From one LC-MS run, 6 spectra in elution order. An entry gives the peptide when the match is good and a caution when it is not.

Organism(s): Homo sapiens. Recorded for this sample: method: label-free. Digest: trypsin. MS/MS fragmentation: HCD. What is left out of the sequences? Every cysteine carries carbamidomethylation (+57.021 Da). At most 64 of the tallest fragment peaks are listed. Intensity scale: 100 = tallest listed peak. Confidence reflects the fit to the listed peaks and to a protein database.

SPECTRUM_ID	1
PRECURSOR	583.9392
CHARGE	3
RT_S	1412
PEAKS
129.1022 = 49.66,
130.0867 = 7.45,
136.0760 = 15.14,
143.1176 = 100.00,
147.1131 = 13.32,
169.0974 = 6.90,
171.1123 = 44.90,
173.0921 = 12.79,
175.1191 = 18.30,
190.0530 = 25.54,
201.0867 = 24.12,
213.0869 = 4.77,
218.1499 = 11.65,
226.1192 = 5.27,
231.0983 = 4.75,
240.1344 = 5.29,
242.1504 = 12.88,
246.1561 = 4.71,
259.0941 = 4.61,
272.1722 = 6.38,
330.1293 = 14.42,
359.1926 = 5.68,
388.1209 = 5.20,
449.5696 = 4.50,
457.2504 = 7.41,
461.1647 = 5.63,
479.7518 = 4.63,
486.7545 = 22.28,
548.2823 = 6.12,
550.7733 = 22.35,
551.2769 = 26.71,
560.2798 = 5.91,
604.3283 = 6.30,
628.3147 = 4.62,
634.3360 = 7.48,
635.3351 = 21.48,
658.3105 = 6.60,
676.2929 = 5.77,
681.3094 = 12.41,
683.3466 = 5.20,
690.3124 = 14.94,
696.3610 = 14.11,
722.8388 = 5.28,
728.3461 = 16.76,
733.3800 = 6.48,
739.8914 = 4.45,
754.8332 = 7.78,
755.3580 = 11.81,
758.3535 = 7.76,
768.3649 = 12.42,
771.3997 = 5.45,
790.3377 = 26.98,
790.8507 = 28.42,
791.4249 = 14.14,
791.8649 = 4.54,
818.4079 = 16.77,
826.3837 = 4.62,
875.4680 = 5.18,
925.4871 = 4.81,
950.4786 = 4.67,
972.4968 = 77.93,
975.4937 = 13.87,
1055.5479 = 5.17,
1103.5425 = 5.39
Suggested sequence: AVAEEM(ox)MPAAEKEEAK
Probability correct: 0.80
Lower-ranked matches: AVAEEMM(ox)PAAEKEEAK, 0.20
Fragment ions (first sequence):
129.1022	y1-H2O
130.0867	y1-NH3
143.1176	a2
147.1131	y1
169.0974	int. PA
171.1123	b2
173.0921	int. AE-CO
201.0867	int. AE
218.1499	y2
231.0983	int. EE-CO
240.1344	int. PAA
242.1504	b3
259.0941	int. EE
330.1293	int. AEE
486.7545	y9^2
604.3283	y5
658.3105	y12-CH4SO^2
681.3094	y12-H2O^2
690.3124	y12^2
722.8388	y13-CH4SO^2
733.3800	y6
754.8332	y13^2
972.4968	y9
1103.5425	y10

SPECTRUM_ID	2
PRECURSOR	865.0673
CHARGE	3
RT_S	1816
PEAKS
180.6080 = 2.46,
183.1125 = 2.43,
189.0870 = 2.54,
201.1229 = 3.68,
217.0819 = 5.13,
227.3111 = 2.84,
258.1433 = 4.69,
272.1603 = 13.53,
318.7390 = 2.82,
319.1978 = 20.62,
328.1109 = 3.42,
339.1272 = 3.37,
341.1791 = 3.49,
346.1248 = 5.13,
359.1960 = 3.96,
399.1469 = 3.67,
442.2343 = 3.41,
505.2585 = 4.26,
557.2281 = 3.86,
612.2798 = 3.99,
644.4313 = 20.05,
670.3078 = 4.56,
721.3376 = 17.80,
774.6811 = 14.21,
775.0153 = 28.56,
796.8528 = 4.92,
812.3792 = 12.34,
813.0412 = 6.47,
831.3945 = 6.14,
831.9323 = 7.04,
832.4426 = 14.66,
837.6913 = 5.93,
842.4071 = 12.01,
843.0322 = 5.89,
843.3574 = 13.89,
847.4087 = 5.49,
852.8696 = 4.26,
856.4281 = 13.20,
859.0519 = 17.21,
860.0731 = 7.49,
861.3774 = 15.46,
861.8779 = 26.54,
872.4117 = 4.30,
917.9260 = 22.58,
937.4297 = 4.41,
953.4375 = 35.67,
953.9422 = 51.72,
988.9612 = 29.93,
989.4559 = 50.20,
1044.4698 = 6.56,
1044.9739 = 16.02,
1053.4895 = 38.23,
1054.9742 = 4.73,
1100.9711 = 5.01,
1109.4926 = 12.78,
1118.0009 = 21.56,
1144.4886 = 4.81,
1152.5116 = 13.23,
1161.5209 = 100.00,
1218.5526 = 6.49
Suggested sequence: TGISEEAAIEENKRNDDSEADTAK
Probability correct: 0.90
Lower-ranked matches: none in contention
Fragment ions:
189.0870	int. SE-CO
201.1229	y2-NH3
217.0819	int. SE
258.1433	int. GIS
272.1603	b3
319.1978	y3
341.1791	b4-H2O
346.1248	int. SEE
359.1960	b4
505.2585	y5
670.3078	b7-H2O
721.3376	y7
774.6811	y21^3
775.0153	y21^3+i
796.8528	y14^2
812.3792	y22^3
852.8696	y15-NH3^2
859.0519	parent-H2O^3
861.3774	y15^2
861.8779	y15^2+i
917.9260	y16^2
953.4375	y17^2
953.9422	y17^2+i
988.9612	y18^2
989.4559	y18^2+i
1044.4698	y19-H2O^2
1044.9739	b19^2
1053.4895	y19^2
1109.4926	y20-NH3^2
1118.0009	y20^2
1152.5116	y21-H2O^2
1161.5209	y21^2

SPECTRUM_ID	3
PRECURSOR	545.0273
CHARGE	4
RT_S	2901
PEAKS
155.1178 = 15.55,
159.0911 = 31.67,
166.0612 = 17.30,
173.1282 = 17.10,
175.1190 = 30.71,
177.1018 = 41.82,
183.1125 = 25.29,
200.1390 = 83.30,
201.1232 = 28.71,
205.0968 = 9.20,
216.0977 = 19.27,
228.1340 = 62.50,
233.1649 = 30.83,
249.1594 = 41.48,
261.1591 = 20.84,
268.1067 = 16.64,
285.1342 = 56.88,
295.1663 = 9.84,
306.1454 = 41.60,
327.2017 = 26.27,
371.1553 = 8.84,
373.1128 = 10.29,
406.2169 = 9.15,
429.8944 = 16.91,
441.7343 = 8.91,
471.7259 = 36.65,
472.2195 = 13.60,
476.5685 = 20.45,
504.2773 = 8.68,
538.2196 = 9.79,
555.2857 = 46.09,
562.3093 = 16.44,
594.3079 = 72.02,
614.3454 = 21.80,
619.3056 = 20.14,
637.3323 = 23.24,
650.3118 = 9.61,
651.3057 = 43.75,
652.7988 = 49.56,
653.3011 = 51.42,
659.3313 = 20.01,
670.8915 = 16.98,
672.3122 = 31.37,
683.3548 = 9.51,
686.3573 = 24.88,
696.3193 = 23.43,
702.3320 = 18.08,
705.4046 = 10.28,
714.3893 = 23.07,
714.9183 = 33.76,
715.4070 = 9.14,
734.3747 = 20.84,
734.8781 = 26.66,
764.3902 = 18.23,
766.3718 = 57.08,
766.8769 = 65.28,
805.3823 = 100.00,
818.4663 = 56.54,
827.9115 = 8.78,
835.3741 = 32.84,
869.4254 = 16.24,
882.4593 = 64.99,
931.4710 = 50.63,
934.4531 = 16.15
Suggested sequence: AAYLNLSQEPAHPAM(ox)ALHAR
Probability correct: 0.90
Lower-ranked matches: none in contention
Fragment ions:
175.1190	y1
306.1454	b3
441.7343	y8^2
562.3093	y11-CH4SO^2
594.3079	y11^2
650.3118	y12-NH3^2
734.3747	y14-CH4SO^2
734.8781	y14-CH4SO^2+i
766.3718	y14^2
766.8769	y14^2+i
818.4663	y8-CH4SO
882.4593	y8

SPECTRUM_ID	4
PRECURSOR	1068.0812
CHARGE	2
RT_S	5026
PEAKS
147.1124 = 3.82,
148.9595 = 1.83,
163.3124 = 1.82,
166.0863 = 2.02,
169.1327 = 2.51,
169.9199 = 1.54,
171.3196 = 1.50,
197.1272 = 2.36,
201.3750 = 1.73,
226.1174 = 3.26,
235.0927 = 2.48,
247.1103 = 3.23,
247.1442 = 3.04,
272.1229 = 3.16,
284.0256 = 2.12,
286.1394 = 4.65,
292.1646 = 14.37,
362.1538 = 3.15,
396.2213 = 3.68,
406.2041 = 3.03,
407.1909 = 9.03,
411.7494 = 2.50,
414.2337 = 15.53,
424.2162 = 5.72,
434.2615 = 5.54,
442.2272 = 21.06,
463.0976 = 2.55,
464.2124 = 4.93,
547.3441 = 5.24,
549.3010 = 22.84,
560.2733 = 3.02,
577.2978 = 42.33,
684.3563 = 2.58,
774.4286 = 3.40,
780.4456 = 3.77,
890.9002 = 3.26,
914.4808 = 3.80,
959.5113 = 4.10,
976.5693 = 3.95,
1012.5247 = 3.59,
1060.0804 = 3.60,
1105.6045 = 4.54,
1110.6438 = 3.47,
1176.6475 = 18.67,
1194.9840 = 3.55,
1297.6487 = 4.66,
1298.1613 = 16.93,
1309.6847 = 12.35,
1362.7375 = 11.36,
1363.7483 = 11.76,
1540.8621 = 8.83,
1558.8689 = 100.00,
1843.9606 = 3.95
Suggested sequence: YKDGIPVSVAETQTVISSIK
Probability correct: 0.99
Lower-ranked matches: none in contention
Fragment ions:
147.1124	y1
169.1327	int. PV-CO
197.1272	int. PV
286.1394	int. DGI
292.1646	b2
407.1909	b3
414.2337	int. KDGI
434.2615	y4
464.2124	b4
547.3441	y5
549.3010	a5
560.2733	b5-NH3
577.2978	b5
959.5113	b9
976.5693	y9
1105.6045	y10
1176.6475	y11
1362.7375	y13
1363.7483	y13+i
1540.8621	y15-H2O
1558.8689	y15

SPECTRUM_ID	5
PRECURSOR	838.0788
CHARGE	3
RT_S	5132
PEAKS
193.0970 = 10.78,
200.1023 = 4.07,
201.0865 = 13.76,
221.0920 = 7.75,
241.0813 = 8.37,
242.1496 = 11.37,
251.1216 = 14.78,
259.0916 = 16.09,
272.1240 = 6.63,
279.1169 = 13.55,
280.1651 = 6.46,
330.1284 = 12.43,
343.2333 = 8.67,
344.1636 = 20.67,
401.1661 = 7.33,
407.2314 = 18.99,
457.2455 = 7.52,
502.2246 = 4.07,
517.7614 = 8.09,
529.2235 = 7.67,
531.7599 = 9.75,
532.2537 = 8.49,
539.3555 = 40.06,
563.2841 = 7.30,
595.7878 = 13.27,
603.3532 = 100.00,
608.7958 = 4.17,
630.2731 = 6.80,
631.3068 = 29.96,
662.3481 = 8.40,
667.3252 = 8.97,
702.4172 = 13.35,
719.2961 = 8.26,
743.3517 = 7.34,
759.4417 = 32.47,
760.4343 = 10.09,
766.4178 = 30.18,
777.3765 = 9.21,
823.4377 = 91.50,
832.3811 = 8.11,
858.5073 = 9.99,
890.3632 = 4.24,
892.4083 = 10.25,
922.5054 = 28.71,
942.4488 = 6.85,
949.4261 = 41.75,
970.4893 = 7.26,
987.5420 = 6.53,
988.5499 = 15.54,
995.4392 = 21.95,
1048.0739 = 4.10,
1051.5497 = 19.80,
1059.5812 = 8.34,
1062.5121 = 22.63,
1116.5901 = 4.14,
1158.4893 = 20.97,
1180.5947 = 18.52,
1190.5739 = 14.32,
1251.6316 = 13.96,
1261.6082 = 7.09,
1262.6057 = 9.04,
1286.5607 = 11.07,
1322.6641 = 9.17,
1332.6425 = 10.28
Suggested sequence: GYVKDVDDGLQAAEEVGYPVM(ox)IK
Probability correct: 0.99
Lower-ranked matches: none in contention
Fragment ions:
193.0970	a2
200.1023	int. QA
201.0865	int. AE
221.0920	b2
241.0813	int. EE-H2O
242.1496	int. LQ
259.0916	int. EE
272.1240	int. AAE
330.1284	int. DVD
343.2333	y3-CH4SO
344.1636	int. PVM(ox)
401.1661	int. DDGL
407.2314	y3
457.2455	int. PVM(ox)I
517.7614	y9-NH3^2
531.7599	b10^2
539.3555	y5-CH4SO
563.2841	b5
595.7878	b11^2
603.3532	y5
631.3068	b12^2
662.3481	b6
702.4172	y6-CH4SO
759.4417	y7-CH4SO
766.4178	y6
777.3765	b7
823.4377	y7
858.5073	y8-CH4SO
892.4083	b8
922.5054	y8
949.4261	b9
1051.5497	y9
1062.5121	b10
1116.5901	y10-CH4SO
1180.5947	y10
1190.5739	b11
1251.6316	y11
1261.6082	b12
1262.6057	b12+i
1322.6641	y12
1332.6425	b13

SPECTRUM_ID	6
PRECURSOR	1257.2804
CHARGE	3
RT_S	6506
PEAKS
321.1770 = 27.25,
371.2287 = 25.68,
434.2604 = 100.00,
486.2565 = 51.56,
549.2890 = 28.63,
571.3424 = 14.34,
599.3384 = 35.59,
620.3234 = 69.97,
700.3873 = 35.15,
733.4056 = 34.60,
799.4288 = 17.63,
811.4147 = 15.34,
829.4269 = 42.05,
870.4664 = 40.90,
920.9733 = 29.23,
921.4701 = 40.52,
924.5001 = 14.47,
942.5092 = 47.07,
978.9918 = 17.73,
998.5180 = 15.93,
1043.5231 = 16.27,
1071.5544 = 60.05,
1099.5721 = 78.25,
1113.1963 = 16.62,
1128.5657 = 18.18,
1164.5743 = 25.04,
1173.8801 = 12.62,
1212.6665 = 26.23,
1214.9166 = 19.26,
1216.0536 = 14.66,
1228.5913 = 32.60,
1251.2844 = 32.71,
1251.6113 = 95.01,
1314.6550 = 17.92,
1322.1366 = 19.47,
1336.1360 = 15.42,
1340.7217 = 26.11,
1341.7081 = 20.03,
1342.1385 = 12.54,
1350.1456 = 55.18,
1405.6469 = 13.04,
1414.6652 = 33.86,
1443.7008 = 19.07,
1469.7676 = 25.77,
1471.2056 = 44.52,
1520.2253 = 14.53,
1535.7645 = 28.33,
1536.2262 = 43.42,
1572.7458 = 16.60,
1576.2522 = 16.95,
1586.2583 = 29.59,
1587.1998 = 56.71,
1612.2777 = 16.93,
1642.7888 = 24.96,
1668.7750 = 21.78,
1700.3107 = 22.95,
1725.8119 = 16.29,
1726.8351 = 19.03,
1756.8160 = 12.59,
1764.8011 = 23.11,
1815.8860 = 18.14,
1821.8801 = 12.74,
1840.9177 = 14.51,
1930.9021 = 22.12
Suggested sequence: KIEDLTELEGWEELEDNEKEQITQHIADLSSK
Probability correct: 0.99
Lower-ranked matches: none in contention
Fragment ions:
321.1770	y3
371.2287	b3
434.2604	y4
486.2565	b4
549.2890	y5
571.3424	a5
599.3384	b5
620.3234	y6
700.3873	b6
733.4056	y7
799.4288	y14^2
811.4147	b7-H2O
829.4269	b7
870.4664	y8
920.9733	y16^2
921.4701	y16^2+i
924.5001	b8-H2O
942.5092	b8
998.5180	y9
1071.5544	b9
1099.5721	y10
1128.5657	b10
1212.6665	y11
1228.5913	y21^2
1251.2844	parent-H2O^3
1251.6113	parent-NH3^3
1314.6550	b11
1336.1360	b22^2
1340.7217	y12
1350.1456	y23^2
1405.6469	y24-H2O^2
1414.6652	y24^2
1443.7008	b12
1469.7676	y13
1471.2056	y25^2
1572.7458	b13
1586.2583	y27^2
1642.7888	y28^2
1668.7750	b28^2
1700.3107	y29^2
1840.9177	y16